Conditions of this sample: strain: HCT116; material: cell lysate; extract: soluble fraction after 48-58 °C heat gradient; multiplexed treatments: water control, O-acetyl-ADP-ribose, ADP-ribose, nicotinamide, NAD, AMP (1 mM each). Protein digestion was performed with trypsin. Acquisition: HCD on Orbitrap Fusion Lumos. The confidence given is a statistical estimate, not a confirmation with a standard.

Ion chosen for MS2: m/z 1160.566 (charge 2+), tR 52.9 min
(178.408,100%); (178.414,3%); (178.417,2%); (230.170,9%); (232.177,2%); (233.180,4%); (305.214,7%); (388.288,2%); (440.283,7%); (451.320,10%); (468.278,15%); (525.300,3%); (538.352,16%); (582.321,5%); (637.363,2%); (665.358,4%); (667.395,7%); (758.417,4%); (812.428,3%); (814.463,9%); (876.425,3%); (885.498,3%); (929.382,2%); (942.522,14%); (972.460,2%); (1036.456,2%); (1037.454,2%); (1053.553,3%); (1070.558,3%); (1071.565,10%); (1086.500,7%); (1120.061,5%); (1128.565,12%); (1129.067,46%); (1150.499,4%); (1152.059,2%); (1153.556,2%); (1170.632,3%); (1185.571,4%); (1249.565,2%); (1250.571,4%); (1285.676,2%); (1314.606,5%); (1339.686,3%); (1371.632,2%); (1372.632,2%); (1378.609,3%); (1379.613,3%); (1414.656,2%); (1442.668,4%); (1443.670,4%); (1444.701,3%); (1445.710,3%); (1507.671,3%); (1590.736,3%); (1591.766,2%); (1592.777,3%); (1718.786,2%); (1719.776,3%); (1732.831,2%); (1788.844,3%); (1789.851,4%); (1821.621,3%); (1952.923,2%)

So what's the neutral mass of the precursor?
By the relation M = (m/z − 1.00728) × 2, M is 2319.117 Da.

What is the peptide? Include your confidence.
(tmtpro)-YGGM(ox)FC(cam)NVEGAFESK(tmtpro) [high]

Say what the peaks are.
  305.214 whole tag
  440.283 a1+
  451.320 y1+
  468.278 b1+
  525.300 b2+
  538.352 y2+
  582.321 b3+
  665.358 b4-CH4SO+
  667.395 y3+
  812.428 b5-CH4SO+
  814.463 y4+
  876.425 b5+
  885.498 y5+
  942.522 y6+
  972.460 b6-CH4SO+
  1036.456 b6+
  1053.553 y7-H2O+
  1071.565 y7+
  1086.500 b7-CH4SO+
  1128.565 precursor-CH4SO++
  1150.499 b7+
  1152.059 precursor-NH3++
  1170.632 y8+
  1185.571 b8-CH4SO+
  1249.565 b8+
  1314.606 b9-CH4SO+
  1371.632 b10-CH4SO+
  1372.632 b10-CH4SO+ 13C
  1378.609 b9+
  1379.613 b9+ 13C
  1442.668 b11-CH4SO+
  1443.670 b11-CH4SO+ 13C
  1444.701 y10+
  1445.710 y10+ 13C
  1591.766 y11+
  1592.777 y11+ 13C
  1718.786 b13-CH4SO+
  1719.776 b13-CH4SO+ 13C
  1788.844 y14-CH4SO+
  1789.851 y14-CH4SO+ 13C

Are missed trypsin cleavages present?
No missed cleavages.

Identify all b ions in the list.
b1, b2, b3, b5, b6, b7, b8 and b9.